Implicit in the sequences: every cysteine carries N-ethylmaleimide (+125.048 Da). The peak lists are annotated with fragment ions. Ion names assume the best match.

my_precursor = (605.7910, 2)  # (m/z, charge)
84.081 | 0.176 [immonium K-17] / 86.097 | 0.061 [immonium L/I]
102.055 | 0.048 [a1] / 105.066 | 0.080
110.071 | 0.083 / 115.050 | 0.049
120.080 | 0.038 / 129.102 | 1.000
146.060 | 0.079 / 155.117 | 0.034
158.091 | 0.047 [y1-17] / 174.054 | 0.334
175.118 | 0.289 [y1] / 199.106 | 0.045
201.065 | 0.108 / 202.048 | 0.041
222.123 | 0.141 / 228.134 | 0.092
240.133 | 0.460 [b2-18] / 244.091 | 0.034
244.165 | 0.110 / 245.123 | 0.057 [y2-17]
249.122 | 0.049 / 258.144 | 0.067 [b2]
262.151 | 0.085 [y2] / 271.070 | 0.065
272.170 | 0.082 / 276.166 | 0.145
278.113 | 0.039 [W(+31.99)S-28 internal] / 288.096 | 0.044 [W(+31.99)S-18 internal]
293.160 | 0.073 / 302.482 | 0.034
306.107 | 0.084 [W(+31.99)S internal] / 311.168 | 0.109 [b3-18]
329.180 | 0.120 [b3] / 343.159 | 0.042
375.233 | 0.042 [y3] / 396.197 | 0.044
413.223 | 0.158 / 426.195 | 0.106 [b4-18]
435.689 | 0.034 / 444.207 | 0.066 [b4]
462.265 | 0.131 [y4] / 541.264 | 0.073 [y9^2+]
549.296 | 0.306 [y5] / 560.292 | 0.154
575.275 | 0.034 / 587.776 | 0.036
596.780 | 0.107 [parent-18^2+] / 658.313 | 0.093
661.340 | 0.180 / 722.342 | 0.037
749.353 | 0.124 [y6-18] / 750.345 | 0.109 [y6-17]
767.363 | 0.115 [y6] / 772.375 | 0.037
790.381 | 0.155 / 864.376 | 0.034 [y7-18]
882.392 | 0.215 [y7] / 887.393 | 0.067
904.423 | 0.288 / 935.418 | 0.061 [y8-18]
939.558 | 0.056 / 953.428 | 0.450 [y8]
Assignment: EKADW(+31.99)SSLSR
Estimated confidence: highly likely
Other candidates: nothing close
Mods: dioxidation on W5
Elemental formula: C50H79N15O20
Calculated monoisotopic mass: 1209.5626 Da
Intensity explained: 47%
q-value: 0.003
Source protein: Cytochrome c oxidase subunit 4 isoform 1, mitochondrial (Cox4i1, P10888)
Residues: 66-75
Organism: Rattus norvegicus
Measured neutral mass: 1209.567 Da
Order not fixed by the main ion series: none

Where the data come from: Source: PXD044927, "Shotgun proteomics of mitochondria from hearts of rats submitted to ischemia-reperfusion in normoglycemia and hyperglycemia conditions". The sample is from Rattus norvegicus. Study of how hyperglycemia affects heart sensitivity to ischemia-reperfusion. Isolated rat hearts were perfused ex vivo with normoglycemic or hyperglycemic Krebs-Henseleit buffer and submitted to ischemia-reperfusion, and cardiac mitochondria were analysed by label-free shotgun proteomics. Sample details: material: cardiac mitochondria; treatment: ex vivo ischemia-reperfusion; medium: hyperglycemic Krebs-Henseleit buffer. The sample was digested using trypsin. For these measurements the instrument was Q Exactive HF.